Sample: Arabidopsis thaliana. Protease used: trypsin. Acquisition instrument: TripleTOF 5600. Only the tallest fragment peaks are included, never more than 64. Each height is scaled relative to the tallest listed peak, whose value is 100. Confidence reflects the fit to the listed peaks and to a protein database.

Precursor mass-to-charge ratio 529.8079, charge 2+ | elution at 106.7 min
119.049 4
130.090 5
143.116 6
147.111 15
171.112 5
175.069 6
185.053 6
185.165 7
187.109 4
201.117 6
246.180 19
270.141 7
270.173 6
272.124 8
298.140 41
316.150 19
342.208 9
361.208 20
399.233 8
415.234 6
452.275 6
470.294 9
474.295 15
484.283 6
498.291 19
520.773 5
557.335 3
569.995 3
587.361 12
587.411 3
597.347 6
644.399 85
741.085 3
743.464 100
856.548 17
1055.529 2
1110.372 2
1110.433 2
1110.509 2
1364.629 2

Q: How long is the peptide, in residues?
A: Residue count: 10.

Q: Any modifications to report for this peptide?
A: Nope.

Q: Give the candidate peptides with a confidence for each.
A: DSIVGLLDVK
Conf.: near certain

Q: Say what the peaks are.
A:
mz,ion
147.111,y1
246.180,y2
361.208,y3
474.295,y4
644.399,y6
743.464,y7
856.548,y8
316.150,b3
185.053,b2-H2O
298.140,b3-H2O
175.069,a2
143.116,internal GL-CO
171.112,internal GL

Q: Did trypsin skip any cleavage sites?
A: No missed cleavages.

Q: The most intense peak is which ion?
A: m/z 743.464 is labelled y7, which refers to the last 7 residues (VGLLDVK), charge 1+.